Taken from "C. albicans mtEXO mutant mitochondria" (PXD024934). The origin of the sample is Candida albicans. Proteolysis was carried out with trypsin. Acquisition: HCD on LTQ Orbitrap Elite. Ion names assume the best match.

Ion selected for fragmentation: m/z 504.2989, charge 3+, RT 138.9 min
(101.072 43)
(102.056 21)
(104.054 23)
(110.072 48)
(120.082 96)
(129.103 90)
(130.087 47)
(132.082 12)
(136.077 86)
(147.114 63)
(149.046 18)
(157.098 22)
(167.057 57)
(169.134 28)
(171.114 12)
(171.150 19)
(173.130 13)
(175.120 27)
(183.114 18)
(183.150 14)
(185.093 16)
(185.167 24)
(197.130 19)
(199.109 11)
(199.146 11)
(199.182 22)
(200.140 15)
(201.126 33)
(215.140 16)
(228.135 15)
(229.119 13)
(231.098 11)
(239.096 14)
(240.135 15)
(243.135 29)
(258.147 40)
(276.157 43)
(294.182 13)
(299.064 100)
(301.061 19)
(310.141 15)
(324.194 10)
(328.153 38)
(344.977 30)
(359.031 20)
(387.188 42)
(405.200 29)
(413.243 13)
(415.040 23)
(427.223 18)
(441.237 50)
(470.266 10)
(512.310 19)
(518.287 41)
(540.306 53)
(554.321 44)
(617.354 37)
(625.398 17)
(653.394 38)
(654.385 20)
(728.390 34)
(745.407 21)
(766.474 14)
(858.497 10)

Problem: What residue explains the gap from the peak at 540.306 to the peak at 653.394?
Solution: A residue mass of 113.084, that of leucine or isoleucine (L/I), matches the observed gap of 113.088.

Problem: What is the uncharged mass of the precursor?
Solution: Using (m/z − 1.00728) × 3, the mass is 1509.875 Da.

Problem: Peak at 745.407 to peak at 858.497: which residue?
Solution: Gap 113.090: leucine or isoleucine (L/I), residue mass 113.084.

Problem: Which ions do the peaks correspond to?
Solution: 129.103 y1-H2O, 147.114 y1, 540.306 b5, 441.237 internal-PTEL, 130.087 y1-NH3, 554.321 internal-PTELL, 276.157 y2, 101.072 imm(Q), 387.188 y3-H2O, 518.287 y4, 258.147 y2-H2O, 328.153 internal-PTE, 653.394 b6, 617.354 y5, 728.390 y6-NH3, 405.200 y3, 169.134 a2, 745.407 y6, 102.056 imm(E), 512.310 a5, 197.130 b2, 427.223 b4, 625.398 a6, 310.141 internal-PTE-H2O, 766.474 b7, 858.497 y7, 470.266 internal-QVIE

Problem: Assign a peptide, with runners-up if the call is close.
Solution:
1. VPTELLIQVIEEK [firm]